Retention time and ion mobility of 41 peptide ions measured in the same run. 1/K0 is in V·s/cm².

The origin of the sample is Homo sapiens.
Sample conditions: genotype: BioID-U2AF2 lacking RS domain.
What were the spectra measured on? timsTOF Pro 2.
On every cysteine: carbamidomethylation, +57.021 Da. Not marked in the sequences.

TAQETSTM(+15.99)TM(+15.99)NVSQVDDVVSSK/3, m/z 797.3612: 51.9 min, 1/K0 0.968
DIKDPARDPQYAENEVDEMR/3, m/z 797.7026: 56.2 min, 1/K0 0.972
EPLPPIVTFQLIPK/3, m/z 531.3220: 97.8 min, 1/K0 0.866
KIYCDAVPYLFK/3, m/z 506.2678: 68.9 min, 1/K0 0.816
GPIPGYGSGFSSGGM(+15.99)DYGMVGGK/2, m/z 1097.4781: 69.9 min, 1/K0 1.203
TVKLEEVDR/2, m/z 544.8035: 43.0 min, 1/K0 0.908
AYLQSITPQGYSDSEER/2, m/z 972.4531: 59.9 min, 1/K0 1.129
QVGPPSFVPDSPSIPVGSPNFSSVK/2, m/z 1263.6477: 85.7 min, 1/K0 1.310
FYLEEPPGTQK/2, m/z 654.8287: 56.1 min, 1/K0 0.976
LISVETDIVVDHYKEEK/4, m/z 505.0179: 61.1 min, 1/K0 0.823
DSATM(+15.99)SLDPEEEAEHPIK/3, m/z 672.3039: 54.1 min, 1/K0 0.925
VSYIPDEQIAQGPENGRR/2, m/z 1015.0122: 54.8 min, 1/K0 1.222
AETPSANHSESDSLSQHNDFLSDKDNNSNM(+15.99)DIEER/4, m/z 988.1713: 49.0 min, 1/K0 1.070
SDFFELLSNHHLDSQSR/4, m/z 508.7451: 72.9 min, 1/K0 0.845
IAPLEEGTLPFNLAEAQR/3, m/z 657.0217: 87.0 min, 1/K0 0.918
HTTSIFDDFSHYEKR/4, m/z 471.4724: 56.8 min, 1/K0 0.793
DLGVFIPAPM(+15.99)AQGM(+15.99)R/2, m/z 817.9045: 75.8 min, 1/K0 1.052
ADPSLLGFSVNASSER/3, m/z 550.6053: 73.8 min, 1/K0 0.853
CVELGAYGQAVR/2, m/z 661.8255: 54.2 min, 1/K0 0.973
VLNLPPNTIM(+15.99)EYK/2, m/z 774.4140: 66.1 min, 1/K0 1.076
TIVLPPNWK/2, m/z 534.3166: 65.8 min, 1/K0 0.862
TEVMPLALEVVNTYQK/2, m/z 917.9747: 87.3 min, 1/K0 1.152
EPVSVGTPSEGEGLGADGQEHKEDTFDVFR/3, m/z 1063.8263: 68.4 min, 1/K0 1.057
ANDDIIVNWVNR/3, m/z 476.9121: 74.5 min, 1/K0 0.800
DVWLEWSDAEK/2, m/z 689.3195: 78.2 min, 1/K0 0.997
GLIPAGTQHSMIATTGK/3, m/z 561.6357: 54.7 min, 1/K0 0.878
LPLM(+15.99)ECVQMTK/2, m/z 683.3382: 56.9 min, 1/K0 1.009
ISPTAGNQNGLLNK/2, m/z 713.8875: 45.0 min, 1/K0 1.013
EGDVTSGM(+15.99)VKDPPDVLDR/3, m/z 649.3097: 53.7 min, 1/K0 0.877
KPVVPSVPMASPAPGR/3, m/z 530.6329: 54.8 min, 1/K0 0.916
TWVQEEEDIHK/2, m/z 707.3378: 43.3 min, 1/K0 0.989
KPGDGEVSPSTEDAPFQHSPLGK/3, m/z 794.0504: 53.9 min, 1/K0 0.947
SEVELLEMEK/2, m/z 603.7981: 62.5 min, 1/K0 0.921
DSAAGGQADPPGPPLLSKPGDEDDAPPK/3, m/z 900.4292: 59.2 min, 1/K0 0.996
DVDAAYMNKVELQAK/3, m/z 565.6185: 57.9 min, 1/K0 0.870
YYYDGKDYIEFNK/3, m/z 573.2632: 59.1 min, 1/K0 0.877
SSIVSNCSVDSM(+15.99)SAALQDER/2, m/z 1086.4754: 54.2 min, 1/K0 1.199
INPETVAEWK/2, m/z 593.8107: 58.8 min, 1/K0 0.920
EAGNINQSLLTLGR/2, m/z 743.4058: 68.6 min, 1/K0 1.027
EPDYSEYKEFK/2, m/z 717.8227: 46.0 min, 1/K0 1.027
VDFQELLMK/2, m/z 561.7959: 79.5 min, 1/K0 0.914